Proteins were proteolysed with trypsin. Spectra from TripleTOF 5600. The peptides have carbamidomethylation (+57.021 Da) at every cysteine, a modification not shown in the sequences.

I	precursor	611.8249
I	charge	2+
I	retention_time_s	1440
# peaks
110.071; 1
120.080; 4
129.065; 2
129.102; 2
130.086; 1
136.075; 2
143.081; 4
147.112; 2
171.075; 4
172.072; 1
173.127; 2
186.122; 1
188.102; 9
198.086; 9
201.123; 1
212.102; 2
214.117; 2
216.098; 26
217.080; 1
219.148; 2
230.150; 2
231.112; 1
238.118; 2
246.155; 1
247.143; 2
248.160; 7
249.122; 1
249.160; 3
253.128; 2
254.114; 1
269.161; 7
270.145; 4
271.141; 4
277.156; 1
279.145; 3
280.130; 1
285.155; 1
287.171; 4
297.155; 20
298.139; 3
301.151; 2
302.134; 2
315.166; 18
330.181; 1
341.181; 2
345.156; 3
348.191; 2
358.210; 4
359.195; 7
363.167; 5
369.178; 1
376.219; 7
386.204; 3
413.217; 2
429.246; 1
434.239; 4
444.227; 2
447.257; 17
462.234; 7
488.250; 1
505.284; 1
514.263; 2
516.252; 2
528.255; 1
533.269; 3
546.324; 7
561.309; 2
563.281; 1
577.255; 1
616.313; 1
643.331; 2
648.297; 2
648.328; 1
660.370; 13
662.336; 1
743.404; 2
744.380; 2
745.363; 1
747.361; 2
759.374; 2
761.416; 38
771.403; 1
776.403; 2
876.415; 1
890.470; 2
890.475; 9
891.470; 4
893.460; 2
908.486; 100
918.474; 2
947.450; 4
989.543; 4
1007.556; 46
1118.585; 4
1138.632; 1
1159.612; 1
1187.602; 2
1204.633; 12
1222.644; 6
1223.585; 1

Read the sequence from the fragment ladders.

The 2+ precursor ion, m/z 611.8249, has neutral mass 1221.635 Da.

Reading the y ions from the C-terminus, with water plus a proton (19.018) as the start:
y1 147.112: +128.094 = K
y2 248.160: +101.048 = T
y3 376.219: +128.059 = Q
y4 447.257: +71.038 = A
y5 546.324: +99.067 = V
y6 660.370: +114.046 = N
y7 761.416: +101.046 = T
y8 908.486: +147.070 = F
y9 1007.556: +99.070 = V
From: last y ion; to: whole peptide (MH+); difference: 215.09 = a gap, perhaps N + T, or Q + S

b series from the N-terminal end, starting value H+ (1.007):
b2 216.098: +215.091 = a gap, perhaps N + T, or Q + S
b3 315.166: +99.068 = V
b4 462.234: +147.068 = F
b5 563.281: +101.047 = T
b7 776.403: +213.122 = a gap, perhaps G + R, or N + V

Reading, N- to C-terminus: (215.091 Da)VFTNVAQTK (unresolved stretches are given as masses).

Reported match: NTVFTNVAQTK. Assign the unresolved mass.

The gap of 215.091 is NT, calculated 215.091.
Total: 1221.635 Da calculated, 1221.635 Da from the precursor.

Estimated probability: 99%
Fragment matches:
120.080 → immonium F
129.102 → y1-H2O+
130.086 → y1-NH3+
147.112 → y1+
173.127 → internal-TV-CO
186.122 → internal-NV-CO
188.102 → a2+
198.086 → b2-H2O+
201.123 → internal-TV
214.117 → internal-NV
216.098 → b2+
219.148 → internal-VF-CO
230.150 → y2-H2O+
231.112 → internal-FT-H2O
247.143 → internal-VF
248.160 → y2+
249.122 → internal-FT
285.155 → internal-NVA
287.171 → a3+
297.155 → b3-H2O+
298.139 → b3-NH3+
301.151 → internal-AQT
315.166 → b3+
330.181 → internal-TVF-H2O
345.156 → internal-FTN-H2O
348.191 → internal-TVF
358.210 → y3-H2O+
359.195 → y3-NH3+
363.167 → internal-FTN
376.219 → y3+
386.204 → internal-TNVA
413.217 → internal-NVAQ
429.246 → y4-H2O+
434.239 → a4+
444.227 → b4-H2O+
447.257 → y4+
462.234 → b4+
546.324 → y5+
563.281 → b5+
660.370 → y6+
743.404 → y7-H2O+
744.380 → y7-NH3+
759.374 → b7-NH3+
761.416 → y7+
776.403 → b7+
890.475 → y8-H2O+
908.486 → y8+
989.543 → y9-H2O+
1007.556 → y9+
1222.644 → precursor+